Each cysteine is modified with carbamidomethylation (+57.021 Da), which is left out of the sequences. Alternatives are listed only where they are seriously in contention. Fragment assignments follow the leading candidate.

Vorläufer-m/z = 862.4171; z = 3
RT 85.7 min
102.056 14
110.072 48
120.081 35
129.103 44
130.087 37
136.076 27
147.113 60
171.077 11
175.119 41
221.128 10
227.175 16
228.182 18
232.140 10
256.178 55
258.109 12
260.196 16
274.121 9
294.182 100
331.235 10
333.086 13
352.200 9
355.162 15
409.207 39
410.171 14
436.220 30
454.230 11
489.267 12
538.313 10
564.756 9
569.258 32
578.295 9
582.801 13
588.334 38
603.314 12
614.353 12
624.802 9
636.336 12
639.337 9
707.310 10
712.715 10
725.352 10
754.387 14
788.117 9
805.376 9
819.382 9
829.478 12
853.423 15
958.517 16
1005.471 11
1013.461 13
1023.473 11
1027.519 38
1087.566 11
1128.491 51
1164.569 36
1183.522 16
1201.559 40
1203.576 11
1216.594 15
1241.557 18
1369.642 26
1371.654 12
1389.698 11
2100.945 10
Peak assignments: [(147.113, "y1"), (260.196, "y2"), (331.235, "y3"), (588.334, "y5"), (829.478, "y7"), (958.517, "y8"), (1087.566, "y9"), (1216.594, "y10"), (256.178, "b2"), (538.313, "b5"), (1013.461, "b10"), (1128.491, "b11"), (564.756, "b11^2+"), (1241.557, "b12"), (1369.642, "b13"), (129.103, "y1-H2O"), (130.087, "y1-NH3"), (578.295, "b6-NH3"), (228.182, "a2"), (102.056, "Imm-E")]
Interpretation: RVPGQGSSEDDLQEEEQIEQAIK
Confidence in the match: confident, 99%
Theoretical neutral mass: 2584.2253 Da
Precursor mass error: +1.6 ppm
Matched intensity: 36%
Bond coverage: 13 of 22
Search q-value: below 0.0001
Observed mass: 2584.229 Da
Residues whose order the peaks leave open: R1-V2, P3-Q5, G6-D10, Q17-I18, E19-Q20

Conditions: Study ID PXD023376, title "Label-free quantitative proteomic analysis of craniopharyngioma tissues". Source organism: Homo sapiens. Label-free proteomic comparison of the two craniopharyngioma subtypes, adamantinomatous (ACP) and papillary (PCP), using frozen tumor tissue. Six ACP and six PCP tumors were each analysed by single-run LC-MS/MS to find subtype-associated protein changes. Recorded for this sample: material: tumor tissue; clinical group: adamantinomatous craniopharyngioma. The digesting enzyme was trypsin. Instrument and fragmentation method: Q Exactive Plus, HCD.